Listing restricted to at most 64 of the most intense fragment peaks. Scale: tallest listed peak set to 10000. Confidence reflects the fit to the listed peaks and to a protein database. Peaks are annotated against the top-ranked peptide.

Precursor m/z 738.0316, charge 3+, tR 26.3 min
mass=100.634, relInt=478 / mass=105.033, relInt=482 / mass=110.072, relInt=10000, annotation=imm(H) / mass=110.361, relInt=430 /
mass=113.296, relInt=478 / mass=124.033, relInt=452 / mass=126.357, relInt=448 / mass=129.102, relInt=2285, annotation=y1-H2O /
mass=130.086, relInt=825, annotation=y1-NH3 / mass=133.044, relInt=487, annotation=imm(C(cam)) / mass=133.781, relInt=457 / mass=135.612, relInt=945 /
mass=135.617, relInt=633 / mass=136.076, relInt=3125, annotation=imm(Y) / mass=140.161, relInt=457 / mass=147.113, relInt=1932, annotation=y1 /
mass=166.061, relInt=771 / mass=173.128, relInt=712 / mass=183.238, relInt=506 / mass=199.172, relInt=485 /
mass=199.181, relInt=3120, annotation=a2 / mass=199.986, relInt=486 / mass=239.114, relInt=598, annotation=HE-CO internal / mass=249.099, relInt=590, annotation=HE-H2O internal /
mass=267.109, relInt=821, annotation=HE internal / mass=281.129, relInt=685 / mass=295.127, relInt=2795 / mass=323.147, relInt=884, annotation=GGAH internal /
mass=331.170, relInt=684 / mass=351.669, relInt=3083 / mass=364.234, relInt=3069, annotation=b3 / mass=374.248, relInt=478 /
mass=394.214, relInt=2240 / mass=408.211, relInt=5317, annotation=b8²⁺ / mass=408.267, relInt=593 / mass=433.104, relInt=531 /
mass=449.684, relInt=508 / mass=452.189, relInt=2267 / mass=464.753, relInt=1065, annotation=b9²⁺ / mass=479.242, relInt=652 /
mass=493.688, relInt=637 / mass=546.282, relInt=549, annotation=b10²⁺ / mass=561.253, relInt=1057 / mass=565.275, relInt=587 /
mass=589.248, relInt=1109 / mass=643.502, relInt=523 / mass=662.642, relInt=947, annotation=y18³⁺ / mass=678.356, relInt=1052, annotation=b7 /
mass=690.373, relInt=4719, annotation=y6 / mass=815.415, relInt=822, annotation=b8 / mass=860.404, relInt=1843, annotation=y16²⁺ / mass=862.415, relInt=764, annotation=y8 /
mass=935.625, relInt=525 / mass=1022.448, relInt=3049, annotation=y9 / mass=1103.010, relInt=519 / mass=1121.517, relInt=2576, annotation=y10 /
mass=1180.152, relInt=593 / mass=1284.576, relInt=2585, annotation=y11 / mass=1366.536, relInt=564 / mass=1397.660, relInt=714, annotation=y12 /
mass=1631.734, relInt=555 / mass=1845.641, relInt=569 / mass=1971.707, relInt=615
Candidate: LIHEGGAHIYVC[+57.0215]GDARNMAK - secure, 99%
Precursor mass error: +2.4 ppm
Backbone bonds with an ion: 11 of 19
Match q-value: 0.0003
Organism: Mus musculus
Neutral mass: 2211.073 Da
Stretches of unproven order: G5-A7, G13-D14, A15-A19

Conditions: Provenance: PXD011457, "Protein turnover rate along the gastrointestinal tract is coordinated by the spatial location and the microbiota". Taxon: Mus musculus. The study measures protein turnover and expression of intestinal epithelial cell proteins in mice by in vivo stable isotope labelling over time. Five intestinal segments are compared, and germ-free mice are compared with conventionally raised mice. Experimental condition: fraction: SAX fraction pH 3. The digestion used trypsin. Fragmentation used: HCD.